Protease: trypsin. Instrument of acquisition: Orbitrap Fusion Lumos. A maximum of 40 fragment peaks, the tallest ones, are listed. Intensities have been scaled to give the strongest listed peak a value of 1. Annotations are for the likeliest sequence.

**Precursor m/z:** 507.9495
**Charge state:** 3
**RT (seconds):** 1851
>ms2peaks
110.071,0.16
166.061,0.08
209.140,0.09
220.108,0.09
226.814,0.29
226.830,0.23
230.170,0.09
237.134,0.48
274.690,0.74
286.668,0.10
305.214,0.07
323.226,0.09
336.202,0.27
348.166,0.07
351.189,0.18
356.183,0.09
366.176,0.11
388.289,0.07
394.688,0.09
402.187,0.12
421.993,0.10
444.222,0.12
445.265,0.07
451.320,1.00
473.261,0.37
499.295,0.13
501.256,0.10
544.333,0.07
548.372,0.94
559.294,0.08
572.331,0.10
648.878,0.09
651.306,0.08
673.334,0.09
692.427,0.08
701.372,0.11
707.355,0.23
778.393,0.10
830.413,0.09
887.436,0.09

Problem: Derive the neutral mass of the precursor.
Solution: (m/z − 1.00728) × 3 = 1520.827 Da.

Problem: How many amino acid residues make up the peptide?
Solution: The peptide is 11 residues long.

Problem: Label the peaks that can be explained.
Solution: 451.32: y1; 548.37: y2; 274.69: y2^2; 692.43: y4; 237.13: b2; 336.20: b3; 473.26: b4; 572.33: b5; 286.67: b5^2; 701.37: b6; 351.19: b6^2; 830.41: b7; 887.44: b8; 444.22: b8^2; 209.14: a2; 445.27: a4; 544.33: a5; 348.17: internal HVE-18; 366.18: internal HVE; 110.07: imm. H; 305.21: tag ion

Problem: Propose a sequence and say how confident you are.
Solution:
#1 VHVHVEEGSPK[TMTpro] - 99%

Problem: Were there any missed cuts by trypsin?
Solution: No, none.